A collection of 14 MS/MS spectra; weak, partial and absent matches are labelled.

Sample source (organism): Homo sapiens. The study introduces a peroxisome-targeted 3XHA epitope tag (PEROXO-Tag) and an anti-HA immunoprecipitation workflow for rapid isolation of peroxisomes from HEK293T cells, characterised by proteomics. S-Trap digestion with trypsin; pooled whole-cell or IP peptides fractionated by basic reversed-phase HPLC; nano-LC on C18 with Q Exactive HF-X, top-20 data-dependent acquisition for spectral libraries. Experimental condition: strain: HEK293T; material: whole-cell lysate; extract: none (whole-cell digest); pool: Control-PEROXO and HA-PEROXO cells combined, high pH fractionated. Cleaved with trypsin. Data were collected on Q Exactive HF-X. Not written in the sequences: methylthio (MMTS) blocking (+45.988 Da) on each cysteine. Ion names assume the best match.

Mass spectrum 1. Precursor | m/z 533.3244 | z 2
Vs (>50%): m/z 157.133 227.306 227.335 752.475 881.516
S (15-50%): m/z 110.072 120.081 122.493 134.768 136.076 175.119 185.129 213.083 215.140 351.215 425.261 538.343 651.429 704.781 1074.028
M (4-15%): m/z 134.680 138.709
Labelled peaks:
ion	m/z
immonium H	110.072
a2	157.133
y1	175.119
b2	185.129
int TL	215.140
y3	425.261
y4	538.343
y5	651.429
y6	752.475
y7	881.516
Sequences that fit:
#1 ALETLLIHR (almost certain)
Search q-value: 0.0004; From protein: Delta-1-pyrroline-5-carboxylate synthase (ALDH18A1, P54886); Residues: 614-622

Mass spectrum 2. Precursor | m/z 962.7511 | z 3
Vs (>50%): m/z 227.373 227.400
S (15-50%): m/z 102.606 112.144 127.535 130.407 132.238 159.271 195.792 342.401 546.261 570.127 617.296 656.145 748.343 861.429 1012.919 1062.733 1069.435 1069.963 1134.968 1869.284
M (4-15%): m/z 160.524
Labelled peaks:
ion	m/z
y4	546.261
y5	617.296
y6	748.343
y7	861.429
Sequences that fit:
#1 QEPLGSDSEGVNCLAYDEAIMAQQDR at M+1 (about even)

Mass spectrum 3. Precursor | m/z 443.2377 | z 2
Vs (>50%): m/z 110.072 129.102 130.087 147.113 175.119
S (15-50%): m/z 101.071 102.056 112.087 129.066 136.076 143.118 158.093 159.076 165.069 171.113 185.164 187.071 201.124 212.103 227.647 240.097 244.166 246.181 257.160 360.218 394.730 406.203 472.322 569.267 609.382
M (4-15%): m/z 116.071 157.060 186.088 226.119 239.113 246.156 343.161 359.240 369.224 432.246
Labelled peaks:
ion	m/z
immonium Q	101.071
immonium E	102.056
y1	116.071
a2	143.118
b2	171.113
Sequences that fit:
#1 AVATEAQVP (less likely)
#2 TRGYYPK at M+1 (less likely)
More than one sequence is compatible with the scan.

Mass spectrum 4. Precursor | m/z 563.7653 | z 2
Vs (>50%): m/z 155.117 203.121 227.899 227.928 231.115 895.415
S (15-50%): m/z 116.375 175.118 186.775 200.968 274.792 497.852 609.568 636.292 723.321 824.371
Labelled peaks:
ion	m/z
y1	175.118
a2	203.121
b2	231.115
y6	636.292
y7	723.321
y8	824.371
y9	895.415
Sequences that fit:
#1 VMATSGCAAIR at M+1 (almost certain)
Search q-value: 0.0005; From protein: CLIP-associating protein 2 (CLASP2, O75122); Residues: 192-202

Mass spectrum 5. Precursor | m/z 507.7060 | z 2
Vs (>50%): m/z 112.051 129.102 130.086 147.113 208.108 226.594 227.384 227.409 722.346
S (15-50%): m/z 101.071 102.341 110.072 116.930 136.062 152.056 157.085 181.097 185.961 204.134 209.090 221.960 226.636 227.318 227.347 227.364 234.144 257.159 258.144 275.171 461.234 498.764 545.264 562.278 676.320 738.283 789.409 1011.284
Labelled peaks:
ion	m/z
immonium Q	101.071
y1-H2O	129.102
y1-NH3	130.086
y1	147.113
y2	234.144
b2	257.159
Sequences that fit:
#1 KQECMDSK (about even)

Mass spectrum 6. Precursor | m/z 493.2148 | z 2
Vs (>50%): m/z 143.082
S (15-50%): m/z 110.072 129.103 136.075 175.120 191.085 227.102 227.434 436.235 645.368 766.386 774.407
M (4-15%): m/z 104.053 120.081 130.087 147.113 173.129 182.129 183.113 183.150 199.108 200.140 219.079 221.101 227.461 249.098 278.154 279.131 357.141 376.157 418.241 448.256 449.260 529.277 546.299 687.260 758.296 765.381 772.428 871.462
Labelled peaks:
ion	m/z
immonium Y	136.075
y1	175.120
a2	200.140
y5	687.260
y6	758.296
Sequences that fit:
#1 QVAAEYCR (more likely than not)

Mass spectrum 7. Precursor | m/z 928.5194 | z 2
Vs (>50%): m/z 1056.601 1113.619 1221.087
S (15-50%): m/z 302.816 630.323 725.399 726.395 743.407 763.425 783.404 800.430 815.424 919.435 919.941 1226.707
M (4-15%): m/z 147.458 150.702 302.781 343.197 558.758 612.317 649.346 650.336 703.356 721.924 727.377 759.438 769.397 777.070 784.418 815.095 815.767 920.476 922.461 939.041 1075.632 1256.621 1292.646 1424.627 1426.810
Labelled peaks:
ion	m/z
b6-H2O	612.317
b6	630.323
b7-H2O	725.399
b7	743.407
y7	759.438
b8-NH3	783.404
b8	800.430
y10	1056.601
y11	1113.619
y12	1226.707
y14	1426.810
Sequences that fit:
#1 ANLMSLLGPSIDSVAVLR (highly likely)
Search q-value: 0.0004; From protein: DNA-directed RNA polymerase III subunit RPC5 (POLR3E, Q9NVU0); Residues: 295-312

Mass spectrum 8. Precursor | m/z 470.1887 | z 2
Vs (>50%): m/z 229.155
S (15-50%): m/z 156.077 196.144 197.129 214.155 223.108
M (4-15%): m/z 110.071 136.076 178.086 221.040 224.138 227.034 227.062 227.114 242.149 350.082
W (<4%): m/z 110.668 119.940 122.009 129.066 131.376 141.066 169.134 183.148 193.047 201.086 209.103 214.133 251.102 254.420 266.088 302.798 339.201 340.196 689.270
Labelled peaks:
ion	m/z
immonium H	110.071
immonium Y	136.076
y1	156.077
y2-H2O	209.103
a2	223.108
y2	227.114
b2	251.102
y3	340.196
int CAE	350.082
y6	689.270
Sequences that fit:
#1 SYCAEIAH (about even)

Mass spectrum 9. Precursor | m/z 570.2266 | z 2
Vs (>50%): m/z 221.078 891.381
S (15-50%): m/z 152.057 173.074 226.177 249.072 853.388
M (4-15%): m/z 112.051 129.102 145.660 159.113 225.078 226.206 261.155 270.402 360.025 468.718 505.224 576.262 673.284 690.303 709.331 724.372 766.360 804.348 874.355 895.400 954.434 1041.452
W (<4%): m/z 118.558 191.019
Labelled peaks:
ion	m/z
y1-H2O	129.102
a2	221.078
b2	249.072
y2	261.155
y4	505.224
y5	576.262
y6-NH3	673.284
y6	690.303
y7	804.348
y8-NH3	874.355
y8	891.381
Sequences that fit:
#1 CVSNNAEDNK (almost certain)
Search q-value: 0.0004; From protein: Nuclear pore complex protein Nup153 (NUP153, P49790); Residues: 803-812

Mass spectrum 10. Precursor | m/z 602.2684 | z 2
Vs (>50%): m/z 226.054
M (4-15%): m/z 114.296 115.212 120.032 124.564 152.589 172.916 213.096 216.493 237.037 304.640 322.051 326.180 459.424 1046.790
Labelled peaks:
ion	m/z
y2	213.096
a2	237.037
b3	322.051
y3	326.180
Sequences that fit:
#1 DCGATWVVLGH (about even)

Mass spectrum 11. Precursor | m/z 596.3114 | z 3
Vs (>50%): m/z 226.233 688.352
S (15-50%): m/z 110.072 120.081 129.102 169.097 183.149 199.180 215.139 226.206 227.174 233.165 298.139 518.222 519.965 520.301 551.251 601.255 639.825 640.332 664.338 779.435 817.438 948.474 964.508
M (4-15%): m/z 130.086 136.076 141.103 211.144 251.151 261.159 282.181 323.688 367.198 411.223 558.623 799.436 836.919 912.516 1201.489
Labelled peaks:
ion	m/z
immonium H	110.072
a2	183.149
b2	211.144
b3	282.181
int PAE	298.139
b4	411.223
y4	518.222
y11++	639.825
y11++ isotope	640.332
y12++	688.352
y15++	836.919
Sequences that fit:
#1 LPAEPPALLQTHPPCR at M+1 (highly likely)
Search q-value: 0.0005; From protein: A-kinase anchor protein 1, mitochondrial (AKAP1, Q92667); Residues: 88-103

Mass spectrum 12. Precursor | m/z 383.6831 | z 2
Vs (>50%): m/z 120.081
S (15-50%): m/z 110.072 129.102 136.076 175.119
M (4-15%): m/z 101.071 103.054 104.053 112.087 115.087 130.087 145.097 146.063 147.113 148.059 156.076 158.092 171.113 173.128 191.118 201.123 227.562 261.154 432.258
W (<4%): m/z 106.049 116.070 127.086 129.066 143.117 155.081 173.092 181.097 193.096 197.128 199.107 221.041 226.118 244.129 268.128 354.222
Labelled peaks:
ion	m/z
immonium M	104.053
immonium R-NH3	112.087
b2-CH4SO	155.081
y1-NH3	158.092
y1	175.119
y4	432.258
Sequences that fit:
#1 M(+15.99)ADSGLR at M+1 (about even)

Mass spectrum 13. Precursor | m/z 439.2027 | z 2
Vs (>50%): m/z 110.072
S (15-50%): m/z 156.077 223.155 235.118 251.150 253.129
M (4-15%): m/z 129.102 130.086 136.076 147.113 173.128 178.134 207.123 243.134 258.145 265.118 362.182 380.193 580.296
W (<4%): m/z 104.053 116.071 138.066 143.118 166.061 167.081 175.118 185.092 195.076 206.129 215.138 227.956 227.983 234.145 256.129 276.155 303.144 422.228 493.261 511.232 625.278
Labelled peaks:
ion	m/z
immonium M	104.053
immonium H	110.072
y1-H2O	138.066
y1	156.077
int LE-CO	215.138
a2	223.155
y2-H2O	235.118
int LE	243.134
b2	251.150
y2	253.129
b3-H2O	362.182
b3	380.193
b4	511.232
b5	625.278
Sequences that fit:
#1 HLEMNPH (highly likely)
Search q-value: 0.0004; From protein: ATP-dependent RNA helicase A (DHX9, Q08211); Residues: 669-675

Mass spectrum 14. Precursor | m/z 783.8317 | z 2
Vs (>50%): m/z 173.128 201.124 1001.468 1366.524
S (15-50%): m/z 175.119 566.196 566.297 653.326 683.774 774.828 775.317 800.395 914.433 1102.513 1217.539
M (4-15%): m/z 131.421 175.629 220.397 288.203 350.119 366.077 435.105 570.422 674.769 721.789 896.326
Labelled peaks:
ion	m/z
a2	173.128
y1	175.119
b2	201.124
y2	288.203
b3	350.119
int CDT	366.077
b5	566.196
y4	566.297
y5	653.326
y11-H2O++	674.769
y11++	683.774
parent-H2O++	774.828
parent-NH3++	775.317
y6	800.395
b8-H2O	896.326
y7	914.433
y8	1001.468
y9	1102.513
y10	1217.539
y11	1366.524
Sequences that fit:
#1 SICDTSNFSDYIR (almost certain)
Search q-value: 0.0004; From protein: Ubiquitin-like modifier-activating enzyme 1 (UBA1, P22314); Residues: 276-288